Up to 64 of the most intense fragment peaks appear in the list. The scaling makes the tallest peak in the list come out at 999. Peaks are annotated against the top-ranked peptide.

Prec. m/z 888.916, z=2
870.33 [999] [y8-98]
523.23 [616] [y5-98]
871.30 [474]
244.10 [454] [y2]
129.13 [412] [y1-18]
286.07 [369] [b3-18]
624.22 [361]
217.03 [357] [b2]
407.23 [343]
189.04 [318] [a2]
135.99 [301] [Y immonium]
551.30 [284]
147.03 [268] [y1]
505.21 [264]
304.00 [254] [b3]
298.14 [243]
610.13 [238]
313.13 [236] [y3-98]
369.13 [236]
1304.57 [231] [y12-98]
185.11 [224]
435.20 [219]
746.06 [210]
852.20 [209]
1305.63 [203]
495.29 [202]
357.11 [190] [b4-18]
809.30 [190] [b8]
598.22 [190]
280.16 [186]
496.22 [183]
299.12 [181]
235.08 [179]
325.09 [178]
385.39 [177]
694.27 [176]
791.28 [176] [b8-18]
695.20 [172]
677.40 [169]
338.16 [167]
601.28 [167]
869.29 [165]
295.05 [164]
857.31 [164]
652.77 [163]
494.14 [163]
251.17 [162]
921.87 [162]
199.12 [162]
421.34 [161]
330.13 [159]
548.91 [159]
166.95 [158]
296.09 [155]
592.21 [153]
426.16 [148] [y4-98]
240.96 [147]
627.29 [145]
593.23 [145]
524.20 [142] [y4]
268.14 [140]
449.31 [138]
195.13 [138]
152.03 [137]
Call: SESAPSLHPYSPLS(ph)PK
Conf.: 95%
Mods: phosphorylation on S14
Molecular formula: C76H118N19O28P
Theoretical neutral mass: 1775.8131 Da
Explained intensity: 38%
Backbone bonds with an ion: 6 of 15
Protein: RelA-associated inhibitor (Ppp1r13l, Q5I1X5)
Protein positions: 100-115
Precursor neutral mass: 1775.817 Da
Order not fixed by the main ion series: S1-E2, A4-H8, P9-P12, L13-S14

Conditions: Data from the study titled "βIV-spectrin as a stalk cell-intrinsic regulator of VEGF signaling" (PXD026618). The sample was obtained from Mus musculus. Experimental condition: material: endothelial cells; extract: phosphopeptide enrichment, Fe-NTA. Spectra were acquired on Orbitrap Fusion Lumos. MS2 resolution: low (0.5 m/z tolerance).